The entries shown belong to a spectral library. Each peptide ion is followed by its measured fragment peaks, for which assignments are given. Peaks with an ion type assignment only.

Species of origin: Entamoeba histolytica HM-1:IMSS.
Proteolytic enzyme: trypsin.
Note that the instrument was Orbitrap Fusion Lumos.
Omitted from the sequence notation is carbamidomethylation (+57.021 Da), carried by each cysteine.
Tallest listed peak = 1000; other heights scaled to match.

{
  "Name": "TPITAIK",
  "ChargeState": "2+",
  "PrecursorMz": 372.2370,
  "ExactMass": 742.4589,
  "ions": [[147.11, 1000, "y1+"], [86.10, 680, "imm. L/I"], [260.20, 293, "y2+"], [130.09, 244, "y1-NH3+"], [129.10, 240, "y1-H2O+"], [321.71, 170, "y6++"], [84.08, 133, "imm. K-NH3"], [432.28, 96, "y4+"], [545.37, 83, "y5+"], [642.42, 50, "y6+"], [171.11, 48, "a2+"]]
}
Confidence: almost certain, 99%

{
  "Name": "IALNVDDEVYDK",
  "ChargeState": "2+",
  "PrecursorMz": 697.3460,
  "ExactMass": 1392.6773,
  "ions": [[185.13, 1000, "b2+"], [157.13, 688, "a2+"], [883.37, 674, "y7+"], [1096.48, 655, "y9+"], [982.43, 482, "y8+"], [425.20, 479, "y3+"], [1209.56, 374, "y10+"], [228.13, 335, "internal LN"], [1280.60, 250, "y11+"], [768.34, 248, "y6+"], [262.14, 206, "y2+"], [524.27, 192, "y4+"], [147.11, 161, "y1+"], [459.17, 159, "internal VDDE"], [653.31, 151, "y5+"], [299.17, 139, "internal ALN"], [360.10, 127, "internal DDE"], [1079.45, 120, "y9-NH3+"], [186.12, 100, "internal NV-CO"], [298.21, 95, "b3+"], [398.24, 75, "internal ALNV"], [412.25, 73, "b4+"], [214.12, 69, "internal NV"], [200.14, 62, "internal LN-CO"], [327.20, 58, "internal LNV"], [1192.53, 50, "y10-NH3+"], [395.23, 45, "b4-NH3+"]]
}
Confidence: almost certain, 99%